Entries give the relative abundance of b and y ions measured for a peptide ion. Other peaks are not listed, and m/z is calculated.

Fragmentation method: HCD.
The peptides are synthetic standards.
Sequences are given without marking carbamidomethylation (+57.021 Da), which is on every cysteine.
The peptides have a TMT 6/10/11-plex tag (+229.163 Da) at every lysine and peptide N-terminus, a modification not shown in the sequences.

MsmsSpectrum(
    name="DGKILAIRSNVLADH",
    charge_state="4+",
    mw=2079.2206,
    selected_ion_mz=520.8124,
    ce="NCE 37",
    peak_mz=[156.077, 271.104, 342.141, 345.197, 380.242, 436.784, 442.627, 455.225, 493.326, 509.652, 528.845, 542.675, 579.351, 580.370, 585.387, 604.049, 642.391, 813.509, 870.051],
    relInt=[55, 11, 5, 4, 3, 5, 3, 3, 6, 6, 11, 9, 3, 15, 4, 13, 100, 2, 1],
    annotation=["y1", "y2", "y3", "b1", "b3^2", "b4^2", "b8^3", "y4", "b5^2", "b10^3", "b6^2", "b11^3", "y14^3", "b12^3", "b7^2", "b13^3", "b14^3", "b11^2", "b12^2"]
)

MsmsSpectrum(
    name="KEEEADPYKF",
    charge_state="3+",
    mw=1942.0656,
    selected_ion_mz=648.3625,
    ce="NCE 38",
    peak_mz=[166.086, 294.218, 358.739, 392.234, 423.260, 487.782, 580.814, 587.428, 629.340, 686.407, 710.872, 716.471, 783.460, 845.513, 898.487, 969.524, 974.556, 1045.593, 1098.567, 1160.620],
    relInt=[1, 2, 8, 3, 13, 21, 100, 3, 4, 10, 2, 2, 59, 2, 3, 2, 4, 2, 1, 15],
    annotation=["y1", "b1^2", "b2^2", "y4^2", "b3^2", "b4^2", "b6^2", "b1", "b7^2", "y3", "b8^2", "b2", "y4", "b3", "y5", "y6", "b4", "b5", "y7", "b6"]
)

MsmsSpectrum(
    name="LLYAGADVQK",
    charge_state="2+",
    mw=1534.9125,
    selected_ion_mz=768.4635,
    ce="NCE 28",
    peak_mz=[343.254, 376.276, 456.338, 504.334, 603.403, 619.402, 690.439, 718.430, 747.460, 789.467, 818.497, 846.488, 917.525, 933.524, 1032.593, 1080.589, 1160.651, 1193.673],
    relInt=[95, 49, 98, 34, 100, 64, 57, 21, 20, 16, 18, 63, 54, 68, 14, 55, 16, 43],
    annotation=["b1", "y1", "b2", "y2", "y3", "b3", "b4", "y4", "b5", "y5", "b6", "y6", "y7", "b7", "b8", "y8", "b9", "y9"]
)

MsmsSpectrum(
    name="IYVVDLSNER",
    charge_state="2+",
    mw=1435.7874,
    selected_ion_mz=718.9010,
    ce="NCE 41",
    peak_mz=[175.119, 304.162, 343.254, 418.204, 505.237, 506.318, 605.386, 618.321, 704.454, 733.348, 819.481, 832.416, 931.484, 932.565, 1019.597, 1094.548],
    relInt=[63, 10, 58, 6, 11, 59, 48, 100, 14, 9, 64, 10, 10, 5, 3, 23],
    annotation=["y1", "y2", "b1", "y3", "y4", "b2", "b3", "y5", "b4", "y6", "b5", "y7", "y8", "b6", "b7", "y9"]
)

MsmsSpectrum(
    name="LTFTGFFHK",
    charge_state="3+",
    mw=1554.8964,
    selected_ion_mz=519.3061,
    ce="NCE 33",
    peak_mz=[257.171, 330.705, 343.254, 376.276, 404.239, 432.750, 444.302, 483.274, 513.335, 556.808, 590.821, 591.370, 607.332, 660.403, 692.418, 749.440, 807.471, 864.493, 896.508, 965.541, 1043.576],
    relInt=[100, 43, 5, 85, 7, 8, 11, 4, 95, 2, 6, 10, 4, 26, 11, 65, 3, 4, 44, 2, 19],
    annotation=["y2^2", "y3^2", "b1", "y1", "y4^2", "y5^2", "b2", "y6^2", "y2", "y7^2", "b8^2", "b3", "y8^2", "y3", "b4", "b5", "y4", "y5", "b6", "y6", "b7"]
)